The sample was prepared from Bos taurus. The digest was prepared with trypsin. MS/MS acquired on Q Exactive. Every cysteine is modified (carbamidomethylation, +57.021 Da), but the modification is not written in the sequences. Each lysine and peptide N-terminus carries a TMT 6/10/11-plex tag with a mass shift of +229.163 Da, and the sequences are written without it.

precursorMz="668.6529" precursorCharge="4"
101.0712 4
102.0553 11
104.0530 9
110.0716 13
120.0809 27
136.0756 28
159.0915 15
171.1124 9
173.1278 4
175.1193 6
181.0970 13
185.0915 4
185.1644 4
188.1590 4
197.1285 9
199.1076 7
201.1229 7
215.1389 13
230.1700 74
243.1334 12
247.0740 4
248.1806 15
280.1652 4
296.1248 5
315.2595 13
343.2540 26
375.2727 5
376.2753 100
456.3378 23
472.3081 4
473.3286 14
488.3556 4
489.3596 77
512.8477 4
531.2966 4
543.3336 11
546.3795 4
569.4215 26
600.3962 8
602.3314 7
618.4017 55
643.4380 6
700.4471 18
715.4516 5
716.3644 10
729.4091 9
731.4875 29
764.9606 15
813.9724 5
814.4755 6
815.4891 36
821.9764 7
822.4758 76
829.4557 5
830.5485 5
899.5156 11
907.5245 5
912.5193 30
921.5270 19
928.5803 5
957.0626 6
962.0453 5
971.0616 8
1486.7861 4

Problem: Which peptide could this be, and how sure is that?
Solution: ILLMDLNKEDPTVLELK
Confidence: 99%
Lower-ranked matches: n/a

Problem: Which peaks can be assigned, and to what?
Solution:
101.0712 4 [none]
102.0553 11 [imm E]
104.0530 9 [imm M]
110.0716 13 [none]
120.0809 27 [none]
136.0756 28 [none]
159.0915 15 [none]
171.1124 9 [int PT-CO]
173.1278 4 [int TV-CO]
175.1193 6 [none]
181.0970 13 [int PT-H2O]
185.0915 4 [none]
185.1644 4 [none]
188.1590 4 [none]
197.1285 9 [none]
199.1076 7 [int PT]
201.1229 7 [int TV]
215.1389 13 [int LE-CO]
230.1700 74 [intact tag]
243.1334 12 [int LE]
247.0740 4 [int MD]
248.1806 15 [none]
280.1652 4 [none]
296.1248 5 [none]
315.2595 13 [a1]
343.2540 26 [b1]
375.2727 5 [none]
376.2753 100 [y1]
456.3378 23 [b2]
472.3081 4 [int NK]
473.3286 14 [none]
488.3556 4 [none]
489.3596 77 [y2]
512.8477 4 [none]
531.2966 4 [none]
543.3336 11 [none]
546.3795 4 [none]
569.4215 26 [b3]
600.3962 8 [y3-H2O]
602.3314 7 [int KED]
618.4017 55 [y3]
643.4380 6 [none]
700.4471 18 [b8++]
715.4516 5 [none]
716.3644 10 [none]
729.4091 9 [none]
731.4875 29 [y4]
764.9606 15 [b9++]
813.9724 5 [none]
814.4755 6 [none]
815.4891 36 [b5]
821.9764 7 [none]
822.4758 76 [b10++]
829.4557 5 [none]
830.5485 5 [y5]
899.5156 11 [none]
907.5245 5 [none]
912.5193 30 [b12-H2O++]
921.5270 19 [b12++]
928.5803 5 [b6]
957.0626 6 [none]
962.0453 5 [b13-H2O++]
971.0616 8 [b13++]
1486.7861 4 [none]

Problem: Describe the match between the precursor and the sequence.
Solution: The error is -0.9 ppm, given a calculated m/z of 668.6535.

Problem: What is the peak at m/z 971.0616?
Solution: It is b13++ at m/z 971.0616: the first 13 residues (ILLMDLNKEDPTV), charge 2+.

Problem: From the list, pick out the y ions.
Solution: y1, y2, y3, y4 and y5.

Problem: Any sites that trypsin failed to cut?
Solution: Yes; the enzyme missed 1, after K8.